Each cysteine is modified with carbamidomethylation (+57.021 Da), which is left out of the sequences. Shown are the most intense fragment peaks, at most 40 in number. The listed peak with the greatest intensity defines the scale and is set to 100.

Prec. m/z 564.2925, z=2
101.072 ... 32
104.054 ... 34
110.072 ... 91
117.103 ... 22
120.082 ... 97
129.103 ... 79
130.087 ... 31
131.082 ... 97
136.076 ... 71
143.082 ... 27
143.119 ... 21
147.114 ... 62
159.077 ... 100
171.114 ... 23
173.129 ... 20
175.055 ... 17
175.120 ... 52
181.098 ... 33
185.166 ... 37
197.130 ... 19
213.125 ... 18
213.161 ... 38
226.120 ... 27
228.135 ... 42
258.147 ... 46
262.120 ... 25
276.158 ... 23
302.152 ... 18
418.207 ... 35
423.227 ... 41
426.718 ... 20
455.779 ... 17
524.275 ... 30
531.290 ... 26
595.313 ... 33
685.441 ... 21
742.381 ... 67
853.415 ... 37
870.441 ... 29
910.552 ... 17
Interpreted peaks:
  147.114 y1
  276.158 y2
  423.227 y3
  524.275 y4
  595.313 y5
  742.381 y6
  870.441 y7
  159.077 b2
  258.147 b3
  129.103 y1-H2O
  130.087 y1-NH3
  853.415 y7-NH3
  426.718 y7-H2O^2+
  131.082 a2
  143.119 internal AV-CO
  171.114 internal AV
  228.135 internal VQ
  101.072 immonium Q
  120.082 immonium F
Putative peptide: SAVQFATFEK - 99%
Backbone bonds with an ion: 8 of 9
Protein's organism: Candida albicans
Precursor neutral mass: 1126.570 Da
Residues the ladder does not order: S1-A2

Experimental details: Sample from Candida albicans. The study examines how loss of the main mitochondrial RNA-degrading complex (mtEXO) changes the mitochondrial proteome of Candida albicans. Proteins from mitochondria isolated from mutant and control strains were compared by LC-MS/MS. Sample conditions: material: isolated mitochondria; extract: FASP trypsin digest. Proteolysis was carried out with trypsin. Spectra from LTQ Orbitrap Elite, fragmentation method HCD.